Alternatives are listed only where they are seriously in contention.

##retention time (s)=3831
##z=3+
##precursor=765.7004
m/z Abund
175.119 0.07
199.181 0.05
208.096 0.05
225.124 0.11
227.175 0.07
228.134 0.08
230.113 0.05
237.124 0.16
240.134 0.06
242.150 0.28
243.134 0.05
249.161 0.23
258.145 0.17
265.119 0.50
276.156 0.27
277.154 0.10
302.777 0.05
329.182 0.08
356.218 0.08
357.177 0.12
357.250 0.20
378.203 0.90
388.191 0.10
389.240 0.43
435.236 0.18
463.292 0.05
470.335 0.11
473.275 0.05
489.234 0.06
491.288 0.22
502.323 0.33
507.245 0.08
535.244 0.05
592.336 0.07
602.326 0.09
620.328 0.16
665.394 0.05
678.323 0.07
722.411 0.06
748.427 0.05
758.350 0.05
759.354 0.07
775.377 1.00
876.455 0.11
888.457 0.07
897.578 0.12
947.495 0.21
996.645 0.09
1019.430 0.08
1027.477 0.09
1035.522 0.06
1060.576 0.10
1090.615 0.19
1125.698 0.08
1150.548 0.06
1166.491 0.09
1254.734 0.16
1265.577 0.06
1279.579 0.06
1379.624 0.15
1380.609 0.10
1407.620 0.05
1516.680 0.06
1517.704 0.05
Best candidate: LQLGGYFHNDDFIPNEPYR
Probability correct: 0.99
Lower-ranked matches: none
Modifications: none; Theoretical neutral mass: 2294.0756 Da; Mass error: +1.6 ppm; Cleavages seen: 11 of 18; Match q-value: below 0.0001
Fragment ions: 175.12 y1, 225.12 b2-NH3, 228.13 internal LGG, 242.15 b2, 388.19 y6^2, 435.24 y3, 507.25 b9-NH3^2, 678.32 y5, 758.35 y6-NH3, 775.38 y6, 888.46 y7, 1027.48 y17^2, 1035.52 y8, 1150.55 y9, 1265.58 y10, 1379.62 y11, 1407.62 b12, 1516.68 y12
Another precursor seems to contribute: LYEEVNTLVLPIK/2 at m/z 765.94, with 277.15 b2, 357.25 y3, 470.34 y4, 535.24 b4, 897.58 y8, 996.65 y9, 1254.73 y11

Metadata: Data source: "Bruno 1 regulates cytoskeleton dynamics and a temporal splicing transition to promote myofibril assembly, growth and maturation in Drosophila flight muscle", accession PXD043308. The analysed material came from Drosophila melanogaster. Conditions of this sample: material: flight muscle. Proteolytic enzyme: trypsin. Note that the data were acquired on Q Exactive HF with HCD fragmentation.